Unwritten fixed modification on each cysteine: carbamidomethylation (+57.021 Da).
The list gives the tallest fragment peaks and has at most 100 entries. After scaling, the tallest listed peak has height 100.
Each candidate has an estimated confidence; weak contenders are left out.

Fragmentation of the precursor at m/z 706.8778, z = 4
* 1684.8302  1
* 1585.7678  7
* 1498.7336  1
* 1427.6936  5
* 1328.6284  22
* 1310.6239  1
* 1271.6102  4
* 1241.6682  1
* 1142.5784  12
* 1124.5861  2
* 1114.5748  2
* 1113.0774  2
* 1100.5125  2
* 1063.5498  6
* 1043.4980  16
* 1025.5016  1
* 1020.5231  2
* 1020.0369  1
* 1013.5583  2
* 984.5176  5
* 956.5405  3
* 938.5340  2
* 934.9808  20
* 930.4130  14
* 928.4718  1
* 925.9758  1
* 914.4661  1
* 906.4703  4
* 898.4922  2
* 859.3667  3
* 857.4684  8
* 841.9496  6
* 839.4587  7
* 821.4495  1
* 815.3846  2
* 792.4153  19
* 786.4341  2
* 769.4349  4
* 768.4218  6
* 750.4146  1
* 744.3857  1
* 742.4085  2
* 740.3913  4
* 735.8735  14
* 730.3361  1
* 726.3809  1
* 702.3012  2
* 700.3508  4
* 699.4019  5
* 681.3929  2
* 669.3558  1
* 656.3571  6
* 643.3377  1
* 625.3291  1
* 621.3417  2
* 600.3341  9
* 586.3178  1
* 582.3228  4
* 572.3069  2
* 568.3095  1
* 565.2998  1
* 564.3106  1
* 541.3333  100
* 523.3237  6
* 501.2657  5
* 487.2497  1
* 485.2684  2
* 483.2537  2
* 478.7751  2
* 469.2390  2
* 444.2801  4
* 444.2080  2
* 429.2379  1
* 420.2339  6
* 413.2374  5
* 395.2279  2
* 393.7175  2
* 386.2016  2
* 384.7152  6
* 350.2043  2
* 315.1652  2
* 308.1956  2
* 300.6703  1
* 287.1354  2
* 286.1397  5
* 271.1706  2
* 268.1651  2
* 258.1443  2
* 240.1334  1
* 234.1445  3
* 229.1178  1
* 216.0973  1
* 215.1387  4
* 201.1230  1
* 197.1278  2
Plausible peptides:
* LTASQVVSAVGEVLAERDTEIDPPLSK, 0.99
Backbone bonds with an ion: 17 of 26 | Observed mass: 2823.482 Da | Stretches of unproven order: L1-T2, A3-Q5, E16-T19, E20-I21, P24-L25, S26-K27
Fragment assignments: 197.1278 -> b2-H2O | 201.1230 -> int. LS | 215.1387 -> b2 | 216.0973 -> int. SQ | 229.1178 -> int. EV | 234.1445 -> y2 | 240.1334 -> int. VSA-H2O | 258.1443 -> int. VSA | 268.1651 -> b3-H2O | 271.1706 -> y5++ | 286.1397 -> int. VGE | 287.1354 -> int. ASQ | 308.1956 -> int. PPL | 315.1652 -> int. SQV | 386.2016 -> int. ASQV | 395.2279 -> int. PPLS | 413.2374 -> int. EVLA | 444.2801 -> y4 | 483.2537 -> b5-H2O | 501.2657 -> b5 | 523.3237 -> y5-H2O | 541.3333 -> y5 | 582.3228 -> b6-H2O | 600.3341 -> b6 | 656.3571 -> y6 | 681.3929 -> b7-H2O | 699.4019 -> b7 | 700.3508 -> y12++ | 735.8735 -> y13++ | 768.4218 -> b8-H2O | 786.4341 -> b8 | 792.4153 -> y14++ | 839.4587 -> b9-H2O | 841.9496 -> y15++ | 857.4684 -> b9 | 898.4922 -> y8 | 906.4703 -> y16++ | 925.9758 -> y17-H2O++ | 934.9808 -> y17++ | 938.5340 -> b10-H2O | 956.5405 -> b10 | 984.5176 -> y18++ | 1013.5583 -> b11 | 1020.0369 -> y19++ | 1063.5498 -> y20++ | 1113.0774 -> y21++ | 1124.5861 -> b12-H2O | 1142.5784 -> b22++ | 1241.6682 -> b13

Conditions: Conditions of this sample: organism: Synechococcus; treatment: uninfected. Cleaved with trypsin. The instrument was Q Exactive, and the fragmentation method was HCD.